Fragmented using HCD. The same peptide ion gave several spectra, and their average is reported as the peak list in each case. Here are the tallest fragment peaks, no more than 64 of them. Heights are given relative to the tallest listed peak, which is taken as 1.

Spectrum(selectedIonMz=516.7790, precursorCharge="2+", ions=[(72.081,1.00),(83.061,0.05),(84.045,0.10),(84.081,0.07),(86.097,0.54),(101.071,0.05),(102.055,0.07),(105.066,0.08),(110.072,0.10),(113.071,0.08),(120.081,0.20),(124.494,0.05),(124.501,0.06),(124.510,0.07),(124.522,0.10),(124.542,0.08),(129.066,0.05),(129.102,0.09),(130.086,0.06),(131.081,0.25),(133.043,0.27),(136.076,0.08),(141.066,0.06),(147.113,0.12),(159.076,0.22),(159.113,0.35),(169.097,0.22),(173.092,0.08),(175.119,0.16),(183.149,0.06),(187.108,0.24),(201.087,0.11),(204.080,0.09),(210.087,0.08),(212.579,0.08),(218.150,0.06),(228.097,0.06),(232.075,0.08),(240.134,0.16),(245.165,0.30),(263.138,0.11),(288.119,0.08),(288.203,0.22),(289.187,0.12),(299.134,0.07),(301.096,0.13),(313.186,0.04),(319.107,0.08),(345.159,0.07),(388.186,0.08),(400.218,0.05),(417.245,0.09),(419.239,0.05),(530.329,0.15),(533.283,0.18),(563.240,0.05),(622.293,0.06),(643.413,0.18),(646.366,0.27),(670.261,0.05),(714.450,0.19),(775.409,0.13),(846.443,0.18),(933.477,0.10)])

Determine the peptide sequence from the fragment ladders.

The 2+ precursor ion, m/z 516.7790, has neutral mass 1031.543 Da.

The y-ion series, read from the C-terminus, with a start of 19.018 (water plus a proton):
y1 147.113: +128.095 = K
y2 218.150: +71.037 = A
y3 289.187: +71.037 = A
y4 417.245: +128.058 = Q
y5 530.329: +113.084 = L/I
y6 643.413: +113.084 = L/I
y7 714.450: +71.037 = A
Going from the last y ion to the whole peptide (MH+): 318.10 = a gap, left open

b series from the N-terminal end, starting value H+ (1.007):
b2 159.076: +158.069 = a gap that fits A + S, or G + T (order open)
b? 319.107: +160.031 = a gap that fits C + G (order open)

These singly charged ions give only part of the sequence: [gap 158.069][gap 160.031]ALLQAAK. L is written for L/I.

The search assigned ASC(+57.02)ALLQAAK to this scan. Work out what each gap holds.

158.069 Da is AS, whose residues add up to 158.069.
160.031 Da is C(+57.02), whose residues add up to 160.031.
Whole peptide: calculated 1031.543 Da, measured 1031.543.

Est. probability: 99%
Identified fragments: immonium Q-NH3 (84.045), immonium K-NH3 (84.081), immonium L/I (86.097), immonium Q (101.071), y1-H2O (129.102), y1-NH3 (130.086), a2 (131.081), immonium C(cam) (133.043), b2-H2O (141.066), y1 (147.113), b2 (159.076), y2 (218.150), y3 (289.187), b3-H2O (301.096), internal LQA (313.186), b3 (319.107), internal C(+57.02)AL (345.159), y4-NH3 (400.218), y4 (417.245), y5 (530.329), y6 (643.413), y7 (714.450)